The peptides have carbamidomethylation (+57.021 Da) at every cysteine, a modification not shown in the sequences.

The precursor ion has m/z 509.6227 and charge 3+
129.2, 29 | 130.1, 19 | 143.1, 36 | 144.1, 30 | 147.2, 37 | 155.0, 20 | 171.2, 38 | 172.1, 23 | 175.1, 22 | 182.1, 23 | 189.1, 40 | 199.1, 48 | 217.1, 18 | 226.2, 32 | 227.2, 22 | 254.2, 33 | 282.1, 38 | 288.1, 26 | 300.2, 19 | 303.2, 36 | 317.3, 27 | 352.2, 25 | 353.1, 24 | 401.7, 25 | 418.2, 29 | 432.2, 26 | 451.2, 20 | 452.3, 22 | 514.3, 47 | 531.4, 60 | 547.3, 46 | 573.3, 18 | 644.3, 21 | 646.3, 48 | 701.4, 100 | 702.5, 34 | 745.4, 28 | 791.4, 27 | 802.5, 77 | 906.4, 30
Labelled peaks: 147.2 (y1), 317.3 (y3), 432.2 (y4), 547.3 (y5), 646.3 (y6), 745.4 (y7), 129.2 (y1-H2O), 300.2 (y3-NH3), 182.1 (b2-H2O), 282.1 (b3-NH3), 352.2 (b4-H2O), 451.2 (b5-H2O), 452.3 (b5-NH3)
Best hit: QAVAVANKVVN[Deamidated]DGIK, 0.90
Mods: deamidation on N11 | Elemental formula: C66H115N19O22 | Explained intensity: 29% | Bonds covered: 6 of 14 | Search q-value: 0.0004 | Precursor neutral mass: 1525.846 Da | Order taken from the database: Q1-K8, G13-I14

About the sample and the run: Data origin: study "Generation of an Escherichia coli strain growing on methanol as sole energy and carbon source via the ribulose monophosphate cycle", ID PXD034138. This sample is of Escherichia coli origin. Sample details: material: cells. The enzyme used for digestion was trypsin. Data acquired on Orbitrap Fusion Lumos. Fragment tolerance: 0.5 m/z.